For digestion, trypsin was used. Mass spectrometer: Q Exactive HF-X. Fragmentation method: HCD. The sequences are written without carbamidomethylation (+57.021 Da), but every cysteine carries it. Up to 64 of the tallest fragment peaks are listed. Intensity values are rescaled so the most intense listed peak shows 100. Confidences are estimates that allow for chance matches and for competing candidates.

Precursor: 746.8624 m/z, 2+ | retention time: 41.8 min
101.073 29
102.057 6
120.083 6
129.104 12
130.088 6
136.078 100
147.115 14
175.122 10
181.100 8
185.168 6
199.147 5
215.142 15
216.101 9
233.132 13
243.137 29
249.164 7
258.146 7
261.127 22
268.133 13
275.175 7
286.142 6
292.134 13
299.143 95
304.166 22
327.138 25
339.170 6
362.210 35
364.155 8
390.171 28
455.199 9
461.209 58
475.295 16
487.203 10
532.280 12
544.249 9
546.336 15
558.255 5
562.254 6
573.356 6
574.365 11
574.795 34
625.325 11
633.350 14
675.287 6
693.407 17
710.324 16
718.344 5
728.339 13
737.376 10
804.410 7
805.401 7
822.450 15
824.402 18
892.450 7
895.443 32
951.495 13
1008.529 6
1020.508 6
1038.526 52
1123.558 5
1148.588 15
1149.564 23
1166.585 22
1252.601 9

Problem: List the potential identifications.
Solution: YYQSEEFALSQK
Certainty: almost certain, 99%

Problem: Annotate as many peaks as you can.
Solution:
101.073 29 imm Q
102.057 6 imm E
120.083 6 imm F
129.104 12 y1-H2O
130.088 6 y1-NH3
136.078 100 imm Y
147.115 14 y1
175.122 10 ?
181.100 8 ?
185.168 6 ?
199.147 5 ?
215.142 15 ?
216.101 9 int QS
233.132 13 ?
243.137 29 ?
249.164 7 ?
258.146 7 y2-NH3
261.127 22 ?
268.133 13 ?
275.175 7 y2
286.142 6 ?
292.134 13 int YQ
299.143 95 a2
304.166 22 ?
327.138 25 b2
339.170 6 ?
362.210 35 y3
364.155 8 ?
390.171 28 ?
455.199 9 b3
461.209 58 ?
475.295 16 y4
487.203 10 ?
532.280 12 ?
544.249 9 ?
546.336 15 y5
558.255 5 ?
562.254 6 ?
573.356 6 ?
574.365 11 ?
574.795 34 y10-H2O++
625.325 11 ?
633.350 14 ?
675.287 6 ?
693.407 17 y6
710.324 16 ?
718.344 5 ?
728.339 13 ?
737.376 10 ?
804.410 7 ?
805.401 7 ?
822.450 15 y7
824.402 18 ?
892.450 7 ?
895.443 32 ?
951.495 13 y8
1008.529 6 ?
1020.508 6 y9-H2O
1038.526 52 y9
1123.558 5 ?
1148.588 15 y10-H2O
1149.564 23 y10-NH3
1166.585 22 y10
1252.601 9 ?